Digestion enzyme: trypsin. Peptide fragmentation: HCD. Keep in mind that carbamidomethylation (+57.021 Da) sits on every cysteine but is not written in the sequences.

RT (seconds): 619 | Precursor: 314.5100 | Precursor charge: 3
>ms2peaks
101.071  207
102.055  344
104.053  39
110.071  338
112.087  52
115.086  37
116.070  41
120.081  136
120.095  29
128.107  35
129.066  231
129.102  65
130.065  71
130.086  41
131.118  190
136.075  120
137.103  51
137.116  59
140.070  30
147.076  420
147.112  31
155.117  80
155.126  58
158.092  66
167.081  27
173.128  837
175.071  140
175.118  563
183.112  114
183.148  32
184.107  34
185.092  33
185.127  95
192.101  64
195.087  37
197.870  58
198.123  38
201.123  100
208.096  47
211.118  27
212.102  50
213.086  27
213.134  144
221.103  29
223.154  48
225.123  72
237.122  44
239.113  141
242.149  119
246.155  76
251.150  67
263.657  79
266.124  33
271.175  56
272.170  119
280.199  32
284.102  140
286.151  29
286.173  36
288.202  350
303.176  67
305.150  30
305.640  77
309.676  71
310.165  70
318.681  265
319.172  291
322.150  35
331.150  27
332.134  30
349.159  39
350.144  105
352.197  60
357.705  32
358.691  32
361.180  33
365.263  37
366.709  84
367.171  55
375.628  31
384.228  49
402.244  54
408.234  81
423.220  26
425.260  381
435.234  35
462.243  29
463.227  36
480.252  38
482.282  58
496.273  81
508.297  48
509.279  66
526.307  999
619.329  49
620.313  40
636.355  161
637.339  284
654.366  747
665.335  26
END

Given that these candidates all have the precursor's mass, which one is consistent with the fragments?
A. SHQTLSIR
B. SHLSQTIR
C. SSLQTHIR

Choice C, SSLQTHIR.

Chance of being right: 99%
Peak annotations:
mz,ion
526.307,y4
173.128,SL-CO internal
654.366,y5
175.118,y1
147.076,a2
425.260,y3
288.202,y2
110.071,imm(H)
319.172,y5-NH3++
637.339,y5-NH3
318.681,y5-H2O++
101.071,imm(Q)
636.355,y5-H2O
213.134,y3++
239.113,TH internal
175.071,b2
242.149,LQ internal
183.112,SL-H2O internal
201.123,SL internal
408.234,y3-NH3
263.657,y4++
251.150,HI internal
158.092,y1-NH3
509.279,y4-NH3
352.197,THI internal
271.175,y2-NH3
367.171,QTH internal
112.087,imm(R-NH3)
384.228,y6++
508.297,y4-H2O
223.154,HI-CO internal
349.159,QTH-H2O internal
480.252,LQTH internal
221.103,TH-H2O internal
211.118,TH-CO internal